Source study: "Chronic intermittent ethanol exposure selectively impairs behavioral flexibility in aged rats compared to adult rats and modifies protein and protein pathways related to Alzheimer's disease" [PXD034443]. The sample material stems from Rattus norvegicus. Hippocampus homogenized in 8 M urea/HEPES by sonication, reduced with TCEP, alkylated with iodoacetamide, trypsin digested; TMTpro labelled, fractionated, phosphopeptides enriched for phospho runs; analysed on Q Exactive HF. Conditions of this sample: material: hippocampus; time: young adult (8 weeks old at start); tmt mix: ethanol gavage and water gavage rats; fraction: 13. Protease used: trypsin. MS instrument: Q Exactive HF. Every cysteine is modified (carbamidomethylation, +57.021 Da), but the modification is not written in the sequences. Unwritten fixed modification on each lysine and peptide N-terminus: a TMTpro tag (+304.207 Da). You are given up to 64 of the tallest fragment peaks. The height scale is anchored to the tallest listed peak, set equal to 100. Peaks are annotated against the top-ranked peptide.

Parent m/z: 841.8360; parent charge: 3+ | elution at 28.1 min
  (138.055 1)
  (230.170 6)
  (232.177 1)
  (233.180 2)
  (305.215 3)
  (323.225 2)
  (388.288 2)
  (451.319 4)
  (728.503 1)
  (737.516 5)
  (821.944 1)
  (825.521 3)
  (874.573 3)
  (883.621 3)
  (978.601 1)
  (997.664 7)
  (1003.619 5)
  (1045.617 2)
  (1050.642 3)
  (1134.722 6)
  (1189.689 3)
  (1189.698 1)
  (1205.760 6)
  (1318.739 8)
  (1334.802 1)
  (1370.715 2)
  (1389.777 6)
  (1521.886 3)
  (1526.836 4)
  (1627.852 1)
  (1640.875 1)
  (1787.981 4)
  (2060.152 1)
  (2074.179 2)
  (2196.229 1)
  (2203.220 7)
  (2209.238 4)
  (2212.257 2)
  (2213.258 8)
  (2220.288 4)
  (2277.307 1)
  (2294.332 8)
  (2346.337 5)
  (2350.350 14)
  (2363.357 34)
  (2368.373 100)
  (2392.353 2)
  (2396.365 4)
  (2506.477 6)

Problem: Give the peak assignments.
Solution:
451.319,y1
883.621,y2
997.664,y3
1134.722,y4
1205.760,y5
1334.802,y6
737.516,b1
874.573,b2
1003.619,b3
1189.698,b4
1318.739,b5
1389.777,b6
1526.836,b7
1640.875,b8
305.215,cleaved tag

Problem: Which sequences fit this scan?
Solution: KHEWEAHNKK (99%)

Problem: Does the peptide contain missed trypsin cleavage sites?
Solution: Missed cleavage count: 2; located after K1 and K9.

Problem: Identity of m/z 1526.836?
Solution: The ion b7 accounts for m/z 1526.836: the first 7 residues (KHEWEAH), charge 1+.

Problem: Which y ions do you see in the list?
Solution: y1, y2, y3, y4, y5 and y6.